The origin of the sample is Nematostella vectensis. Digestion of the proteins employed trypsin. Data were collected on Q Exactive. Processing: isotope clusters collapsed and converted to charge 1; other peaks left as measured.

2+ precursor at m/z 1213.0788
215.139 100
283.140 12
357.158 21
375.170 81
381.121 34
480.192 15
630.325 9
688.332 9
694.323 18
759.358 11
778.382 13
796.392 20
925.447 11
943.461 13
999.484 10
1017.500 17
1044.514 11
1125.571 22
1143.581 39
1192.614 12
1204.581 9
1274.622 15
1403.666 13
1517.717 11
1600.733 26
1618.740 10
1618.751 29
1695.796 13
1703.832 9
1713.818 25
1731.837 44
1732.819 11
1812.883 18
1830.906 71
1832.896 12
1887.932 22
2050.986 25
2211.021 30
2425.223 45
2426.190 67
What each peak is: y2 +PV (215.139) | y3 +C(cam) (375.170) | y6 +VGY (694.323) | b7 (796.392) | b8 +F (943.461) | b9 +T (1044.514) | b10 +V (1143.581) | b11 +M (1274.622) | b12 +E (1403.666) | b13 +N (1517.717) | b13++ (759.358) | b14 +T (1618.751) | b15 +L (1731.837) | b16 +V (1830.906) | b17 +G (1887.932) | b18 +Y (2050.986) | b19 +C(cam) (2211.021) | y3-H2O (357.158) | b7-H2O (778.382) | b8-H2O (925.447) | b10-H2O (1125.571) | b14-H2O (1600.733) | b15-H2O (1713.818) | b16-H2O (1812.883) | a15 (1703.832) | internal-GYC(cam) (381.121) | internal-VGYC(cam) (480.192)
Peptide matches:
- TKHENSVFTVMENTLVGYC(cam)PV, high, 99%
Mods: carbamidomethylation on C19 | Intensity explained: 76% | Observed mass: 2424.143 Da | Order not shown by the fragments: T1-V7, P20-V21